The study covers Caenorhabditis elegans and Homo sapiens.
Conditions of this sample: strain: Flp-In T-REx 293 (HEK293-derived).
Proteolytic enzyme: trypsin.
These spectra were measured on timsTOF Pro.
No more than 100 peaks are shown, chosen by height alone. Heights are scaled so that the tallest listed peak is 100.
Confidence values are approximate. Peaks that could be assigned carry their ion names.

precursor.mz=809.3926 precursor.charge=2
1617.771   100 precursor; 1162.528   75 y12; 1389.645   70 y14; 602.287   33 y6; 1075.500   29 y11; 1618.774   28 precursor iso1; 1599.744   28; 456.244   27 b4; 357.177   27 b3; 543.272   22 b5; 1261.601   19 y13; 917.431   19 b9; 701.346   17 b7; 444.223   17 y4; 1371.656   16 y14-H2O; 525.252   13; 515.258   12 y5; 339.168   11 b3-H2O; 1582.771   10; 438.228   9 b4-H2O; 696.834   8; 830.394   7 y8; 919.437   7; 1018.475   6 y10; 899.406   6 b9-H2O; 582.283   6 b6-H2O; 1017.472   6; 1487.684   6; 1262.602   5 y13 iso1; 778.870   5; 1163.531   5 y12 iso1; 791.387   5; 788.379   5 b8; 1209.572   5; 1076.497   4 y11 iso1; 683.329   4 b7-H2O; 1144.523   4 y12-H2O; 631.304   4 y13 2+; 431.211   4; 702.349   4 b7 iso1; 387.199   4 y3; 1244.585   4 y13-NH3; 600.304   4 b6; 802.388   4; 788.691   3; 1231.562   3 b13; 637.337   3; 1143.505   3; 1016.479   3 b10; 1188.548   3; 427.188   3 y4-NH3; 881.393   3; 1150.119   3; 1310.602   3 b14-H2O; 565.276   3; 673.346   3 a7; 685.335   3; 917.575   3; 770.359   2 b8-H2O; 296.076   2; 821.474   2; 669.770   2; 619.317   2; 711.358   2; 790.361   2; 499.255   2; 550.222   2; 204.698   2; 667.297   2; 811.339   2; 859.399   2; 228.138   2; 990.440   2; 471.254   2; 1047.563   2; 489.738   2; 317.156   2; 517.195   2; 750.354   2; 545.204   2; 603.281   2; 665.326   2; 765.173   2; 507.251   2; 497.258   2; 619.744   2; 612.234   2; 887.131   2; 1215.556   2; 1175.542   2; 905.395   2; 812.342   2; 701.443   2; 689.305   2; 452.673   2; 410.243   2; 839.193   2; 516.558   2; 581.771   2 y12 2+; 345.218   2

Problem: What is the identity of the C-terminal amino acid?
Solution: R = arginine.

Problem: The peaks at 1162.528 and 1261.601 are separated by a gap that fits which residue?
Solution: The residue mass of valine (V) is 99.068, which matches the gap of 99.073.

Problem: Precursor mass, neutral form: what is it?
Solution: The neutral mass is 1616.771 Da, from (m/z − 1.00728) × 2.

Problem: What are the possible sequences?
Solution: EVQVSGTSEVSAGPDR
Match probability: 99%

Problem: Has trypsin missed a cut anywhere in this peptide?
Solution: Missed sites: 0.